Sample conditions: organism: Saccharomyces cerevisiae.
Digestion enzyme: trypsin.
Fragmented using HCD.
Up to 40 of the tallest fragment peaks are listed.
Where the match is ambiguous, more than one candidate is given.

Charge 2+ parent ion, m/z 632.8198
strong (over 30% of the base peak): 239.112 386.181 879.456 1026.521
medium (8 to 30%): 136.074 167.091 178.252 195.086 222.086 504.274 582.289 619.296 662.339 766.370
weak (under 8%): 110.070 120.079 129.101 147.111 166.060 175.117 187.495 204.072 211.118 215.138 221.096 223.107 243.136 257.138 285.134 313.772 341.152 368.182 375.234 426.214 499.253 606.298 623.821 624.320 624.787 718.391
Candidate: THFLFDETVR
Estimated probability: 65%
Other candidates: THFIFDETVR (35%)
Neutral mass: 1263.625 Da
What each peak is for the leading candidate: y(8) at 1026.521 | b(2) at 239.112 | y(7) at 879.456 | b(3) at 386.181 | y(6) at 766.370 | y(4) at 504.274 | y(9) 2+ at 582.289 | y(5) at 619.296 | y(1) at 175.117 | a(2) at 211.118 | imm. H at 110.070 | y(3) at 375.234 | internal-HF at 285.134 | internal-HF-CO at 257.138 | p-H2O 2+ at 623.821 | imm. F at 120.079